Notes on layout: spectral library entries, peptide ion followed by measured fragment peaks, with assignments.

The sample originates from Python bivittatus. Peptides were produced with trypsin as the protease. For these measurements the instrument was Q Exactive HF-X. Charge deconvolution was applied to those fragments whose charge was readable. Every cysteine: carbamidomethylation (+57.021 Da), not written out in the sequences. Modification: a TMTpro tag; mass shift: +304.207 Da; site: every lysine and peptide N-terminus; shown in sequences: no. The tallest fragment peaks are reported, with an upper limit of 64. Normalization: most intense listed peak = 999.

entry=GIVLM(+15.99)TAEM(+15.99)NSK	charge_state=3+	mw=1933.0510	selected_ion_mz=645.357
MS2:
110.072,63|120.081,48|124.069,26|136.076,29|173.092,30 internal TA|
175.119,54|195.076,40|199.754,25|201.087,26 internal AE|230.170,36|
231.080,185 internal M(+15.99)T-H2O|236.650,29|249.090,61 internal M(+15.99)T|259.075,55 internal EM(+15.99)-H2O|261.126,31 internal LM(+15.99)|
277.086,39 internal EM(+15.99)|291.128,26|305.215,59 cleaved tag|323.225,41|344.164,123|
348.123,42 internal AEM(+15.99)|362.235,72 b1|368.109,61|386.119,55|388.288,74|
402.873,25|419.576,31|427.779,42|447.325,52 a2|449.298,43|
451.320,396 y1|468.782,30|475.320,360 b2|495.297,46|520.341,54 y2-H2O|
538.352,279 y2|546.394,52 a3|548.343,30|574.388,870 b3|635.367,77 y3-NH3|
652.394,288 y3|660.564,31|661.390,34|687.472,999 b4|696.217,44|
735.431,96 y4-CH4SO|770.510,33 b5-CH4SO|771.512,38|773.470,32|774.473,75|
799.429,65 y4|834.507,191 b5|846.459,36|864.473,154 y5-CH4SO|910.461,31 y5-H2O|
917.544,150 b6-H2O|928.470,41 y5|935.554,27 b6|936.555,44|1019.545,36|
1353.552,30|1451.128,29|1513.293,34|1743.041,29
How sure: 99%

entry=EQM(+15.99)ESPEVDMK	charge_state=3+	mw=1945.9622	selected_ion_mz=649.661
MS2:
110.072,160|136.076,136|138.055,335|144.066,66|168.066,58|
169.097,68|171.076,65|185.092,69 internal SP|186.076,47|199.072,47|
199.108,325 internal PE-CO|227.103,635 internal PE|230.170,274|233.180,83|259.075,62 internal M(+15.99)E-H2O|
277.085,75 internal M(+15.99)E|305.214,234 cleaved tag|314.134,68 internal ESP|323.225,473|326.171,131 internal PEV|
362.236,198|379.187,67|388.288,82|420.241,74|422.211,48|
434.257,369 b1|441.198,212 internal PEVD|451.320,859 y1|516.310,78|534.320,57 a2|
535.269,191|550.388,55|562.316,730 b2|582.361,552 y2|617.904,48|
645.351,97 b3-CH4SO|651.436,89|692.324,46 b3-NH3|697.387,706 y3|709.351,447 b3|
746.400,43|749.400,87|764.521,90|774.395,273 b4-CH4SO|796.456,347 y4|
810.398,49 a4|833.433,144|838.394,321 b4|843.416,82|848.468,108|
861.427,328 b5-CH4SO|897.429,86 a5|907.413,187 b5-H2O|925.425,493 b5|925.496,108 y5|
941.585,45|1004.538,55 y6-H2O|1022.551,359 y6|1087.525,47 b7-CH4SO|1137.643,277|
1142.661,626|1151.521,61 b7|1263.801,124|1298.782,999
How sure: 99%

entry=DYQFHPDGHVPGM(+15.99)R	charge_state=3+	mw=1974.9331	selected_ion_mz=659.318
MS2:
110.072,980 imm(H)|120.081,224 imm(F)|136.076,64 imm(Y)|167.093,26 internal GH-CO|175.119,160 y1|
195.088,49 internal GH|230.170,54|257.140,70 internal FH-CO|285.135,33 internal FH|292.129,25 internal YQ|
305.215,41 cleaved tag|323.225,83|379.173,71 y3|395.204,106|406.262,38|
407.170,125 internal HPDG|412.231,384 y4-CH4SO|420.242,202 b1|451.320,26|476.229,150 y4|
478.242,68|498.249,34 b5²⁺|506.236,140 internal PDGHV|511.299,95 y5-CH4SO|546.358,52|
575.297,39 y5|583.305,148 b2|600.332,88|648.357,45 y6-CH4SO|683.369,84 a3|
705.380,453 y7-CH4SO|711.364,657 b3|769.378,80 y7|807.360,26|820.407,119 y8-CH4SO|
830.438,212 a4|835.357,64|840.411,25|858.433,572 b4|884.405,27 y8|
899.450,31|900.437,32|917.459,999 y9-CH4SO|967.497,149 a5|981.458,61 y9|
982.461,123|995.492,120 b5|1036.508,28|1054.518,117 y10-CH4SO|1118.516,28 y10|
1201.589,44 y11-CH4SO|1207.570,65 b7|1264.591,46 b8|1318.669,31|1373.656,134 a9|
1401.652,128 b9|1472.727,73|1492.710,42 y13-CH4SO|1501.721,68|1751.802,76|
1755.931,119|1822.897,30|1912.946,234|1913.051,78
How sure: 99%

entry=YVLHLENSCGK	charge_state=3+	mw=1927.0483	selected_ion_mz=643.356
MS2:
110.072,999 imm(H)|166.061,19|209.777,12|215.139,18 internal LE-CO|223.155,48 internal LH-CO|
230.170,80|232.177,14|233.180,34|234.124,10|243.134,23 internal LE|
251.150,78 internal LH|279.145,11|305.214,74 cleaved tag|323.225,61|350.218,17 internal VLH|
362.182,24 internal HLE-H2O|364.234,10 internal LHL|380.193,11 internal HLE|388.288,33|393.254,11|
418.298,20|440.283,44 a1|451.320,77 y1|468.278,200 b1|508.341,152 y2|
539.351,38 a2|548.373,92|567.346,431 b2|584.373,13|652.436,43 a3|
662.370,11|668.372,95 y3|679.427,20|680.430,794 b3|719.437,13|
755.404,81 y4|773.500,21|789.494,75 a4|817.489,332 b4|820.483,17|
852.421,19 y5-NH3|869.447,73 y5|902.578,16 a5|930.572,57 b5|980.479,16 y6-H2O|
981.464,18 y6-NH3|998.490,55 y6|1009.654,28|1059.615,59 b6|1108.721,15|
1111.573,26 y7|1173.658,29 b7|1224.710,15|1231.609,10 y8-NH3|1248.632,19 y8|
1380.833,25|1606.921,13|1770.931,16|1772.078,31|1928.202,12
How sure: 99%